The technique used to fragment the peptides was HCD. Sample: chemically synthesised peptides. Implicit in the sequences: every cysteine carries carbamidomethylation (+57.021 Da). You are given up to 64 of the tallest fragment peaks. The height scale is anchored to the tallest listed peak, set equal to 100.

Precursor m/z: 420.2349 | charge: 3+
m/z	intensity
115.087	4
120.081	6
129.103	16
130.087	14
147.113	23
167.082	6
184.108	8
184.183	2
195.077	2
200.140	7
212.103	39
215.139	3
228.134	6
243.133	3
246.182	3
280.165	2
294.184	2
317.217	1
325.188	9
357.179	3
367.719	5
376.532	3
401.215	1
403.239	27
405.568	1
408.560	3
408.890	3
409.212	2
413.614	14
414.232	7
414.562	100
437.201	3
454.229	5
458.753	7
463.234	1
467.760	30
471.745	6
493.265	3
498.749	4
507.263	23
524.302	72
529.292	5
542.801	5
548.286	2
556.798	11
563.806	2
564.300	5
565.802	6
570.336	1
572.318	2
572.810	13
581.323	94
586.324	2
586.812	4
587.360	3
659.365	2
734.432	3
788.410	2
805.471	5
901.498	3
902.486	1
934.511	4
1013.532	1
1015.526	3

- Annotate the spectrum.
  147.113 [y1], 246.182 [y2], 317.217 [y3], 587.360 [y5], 294.184 [y5++], 734.432 [y6], 367.719 [y6++], 805.471 [y7], 403.239 [y7++], 934.511 [y8], 467.760 [y8++], 524.302 [y9++], 581.323 [y10++], 212.103 [b2], 325.188 [b3], 454.229 [b4], 471.745 [b8++], 507.263 [b9++], 556.798 [b10++], 129.103 [y1-H2O], 130.087 [y1-NH3], 570.336 [y5-NH3], 458.753 [y8-H2O++], 572.318 [y10-H2O++], 572.810 [y10-NH3++], 195.077 [b2-NH3], 437.201 [b4-NH3], 463.234 [b8-NH3++], 498.749 [b9-NH3++], 548.286 [b10-NH3++], 184.108 [a2], 414.232 [precursor-H2O+++], 414.562 [precursor-NH3+++], 200.140 [int NL-CO], 215.139 [int LE-CO], 228.134 [int NL], 243.133 [int LE], 357.179 [int NLE], 120.081 [imm(F)]

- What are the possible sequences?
  PNLEAFNRAVK
Match confidence: very high, 98%
Runners-up: -

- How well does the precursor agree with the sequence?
  The error is -0.1 ppm, given a calculated m/z of 420.2349.